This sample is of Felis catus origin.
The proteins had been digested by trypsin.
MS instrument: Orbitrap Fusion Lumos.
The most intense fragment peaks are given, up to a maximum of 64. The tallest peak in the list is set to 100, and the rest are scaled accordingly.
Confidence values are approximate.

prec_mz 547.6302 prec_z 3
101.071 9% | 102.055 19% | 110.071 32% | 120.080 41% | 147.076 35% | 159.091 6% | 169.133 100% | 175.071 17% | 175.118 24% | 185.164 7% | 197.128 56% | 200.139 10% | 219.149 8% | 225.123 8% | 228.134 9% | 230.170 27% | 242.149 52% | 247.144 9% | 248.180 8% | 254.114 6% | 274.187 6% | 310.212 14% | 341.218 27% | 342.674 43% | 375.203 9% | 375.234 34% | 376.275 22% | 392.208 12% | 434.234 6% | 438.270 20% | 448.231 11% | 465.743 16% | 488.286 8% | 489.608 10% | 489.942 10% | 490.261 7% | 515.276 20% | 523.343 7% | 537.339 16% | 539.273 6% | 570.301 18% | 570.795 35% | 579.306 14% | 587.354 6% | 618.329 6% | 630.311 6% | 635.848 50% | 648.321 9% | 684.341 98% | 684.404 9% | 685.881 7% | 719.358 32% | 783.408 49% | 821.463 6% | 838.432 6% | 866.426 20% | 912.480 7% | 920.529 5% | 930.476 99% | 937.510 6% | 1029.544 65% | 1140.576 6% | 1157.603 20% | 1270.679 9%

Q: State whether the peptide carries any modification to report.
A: No, there is none to report.

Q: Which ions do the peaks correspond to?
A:
- y1+, 175.118
- y3+, 375.234
- y4+, 490.261
- y6+, 684.341
- y6++, 342.674
- y7+, 783.408
- y7++, 392.208
- y8+, 930.476
- y8++, 465.743
- y9+, 1029.544
- y9++, 515.276
- y10+, 1157.603
- y10++, 579.306
- y11+, 1270.679
- y11++, 635.848
- y13+++, 489.608
- b2+, 175.071
- y10-NH3+, 1140.576
- y10-H2O++, 570.301
- y10-NH3++, 570.795
- b3-H2O+, 254.114
- a2+, 147.076
- int. PV-CO, 169.133
- int. PV, 197.128
- int. QV-CO, 200.139
- int. VF-CO, 219.149
- int. QV, 228.134
- int. LQ, 242.149
- int. VF, 247.144
- int. PVL, 310.212
- int. VLQ, 341.218
- int. QVF, 375.203
- int. PVLQ, 438.270
- int. LQVF, 488.286
- int. PVLQV, 537.339
- int. PVLQVF, 684.404
- Q immonium, 101.071
- H immonium, 110.071
- F immonium, 120.080
- y13+++ isotope, 489.942

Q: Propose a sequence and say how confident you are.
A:
* SSPVLQVFVHGDSLR (0.99)